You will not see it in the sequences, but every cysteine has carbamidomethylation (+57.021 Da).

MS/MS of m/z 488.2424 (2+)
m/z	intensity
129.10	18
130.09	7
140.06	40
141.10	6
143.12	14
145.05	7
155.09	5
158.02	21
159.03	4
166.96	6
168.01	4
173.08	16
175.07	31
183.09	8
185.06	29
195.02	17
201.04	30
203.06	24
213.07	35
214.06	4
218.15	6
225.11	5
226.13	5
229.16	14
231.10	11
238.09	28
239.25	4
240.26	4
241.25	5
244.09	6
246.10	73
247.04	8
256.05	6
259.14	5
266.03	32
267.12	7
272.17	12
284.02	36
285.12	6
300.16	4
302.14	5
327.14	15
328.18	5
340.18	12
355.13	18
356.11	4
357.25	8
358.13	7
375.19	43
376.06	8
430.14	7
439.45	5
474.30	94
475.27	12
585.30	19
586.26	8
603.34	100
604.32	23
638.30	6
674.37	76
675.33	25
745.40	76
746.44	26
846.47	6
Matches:
1. ETAAEVEAR, 99%
Modifications: none; Chemical formula: C39H66N12O17; Calculated mass: 974.4669 Da; Mass error: +3.4 ppm; Explained intensity: 62%; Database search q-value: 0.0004; Observed mass: 974.470 Da; Order not fixed by the main ion series: none
What each peak is:
* 158.02 = y1-NH3+
* 175.07 = y1+
* 203.06 = a2+
* 213.07 = b2-H2O+
* 229.16 = y2-NH3+
* 231.10 = b2+
* 246.10 = y2+
* 302.14 = b3+
* 355.13 = b4-H2O+
* 356.11 = b4-H2O+ isotope
* 357.25 = y3-H2O+
* 375.19 = y3+
* 376.06 = y3+ isotope
* 474.30 = y4+
* 475.27 = y4+ isotope
* 585.30 = y5-H2O+
* 603.34 = y5+
* 604.32 = y5+ isotope
* 674.37 = y6+
* 675.33 = y6+ isotope
* 745.40 = y7+
* 746.44 = y7+ isotope
* 846.47 = y8+

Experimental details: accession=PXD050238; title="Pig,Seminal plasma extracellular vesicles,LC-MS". The sample under study is from Sus scrofa domesticus. The sample: strain: Yorkshire; material: seminal plasma extracellular vesicles; extract: ultracentrifugation-isolated vesicles, urea lysis, FASP trypsin digest. Digested with trypsin. The fragmentation method was HCD, and the measurements were made on Orbitrap Fusion. Fragment tolerance: 0.5 m/z.